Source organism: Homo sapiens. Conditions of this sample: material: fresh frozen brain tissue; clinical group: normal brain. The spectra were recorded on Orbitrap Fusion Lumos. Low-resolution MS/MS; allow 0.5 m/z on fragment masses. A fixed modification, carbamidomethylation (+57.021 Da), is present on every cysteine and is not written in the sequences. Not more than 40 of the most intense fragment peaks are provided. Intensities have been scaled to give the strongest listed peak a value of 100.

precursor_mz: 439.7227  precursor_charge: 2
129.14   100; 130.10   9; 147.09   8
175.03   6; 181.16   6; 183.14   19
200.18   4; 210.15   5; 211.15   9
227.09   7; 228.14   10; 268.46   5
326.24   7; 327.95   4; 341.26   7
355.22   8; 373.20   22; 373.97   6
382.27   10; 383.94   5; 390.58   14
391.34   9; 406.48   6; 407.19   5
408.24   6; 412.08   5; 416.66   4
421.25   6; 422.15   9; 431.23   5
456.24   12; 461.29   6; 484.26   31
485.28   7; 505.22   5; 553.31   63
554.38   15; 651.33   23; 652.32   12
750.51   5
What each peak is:
147.09  y1 +K
373.20  y3 +PE
651.33  y5 +PT[Phospho]
326.24  y5^2
228.14  b2 +KV
129.14  y1-H2O
355.22  y3-H2O
456.24  y4-H3PO4
553.31  y5-H3PO4
210.15  b2-H2O
211.15  b2-NH3
408.24  b4-H3PO4
505.22  b5-H3PO4
200.18  a2
554.38  y5-H3PO4 iso1
Rank 1: KVPT[Phospho]PEK
Chance of being right: 0.99
Formula: C36H64N9O14P
Monoisotopic mass: 877.4310 Da
Precursor error: -0.2 ppm
Explained intensity: 59%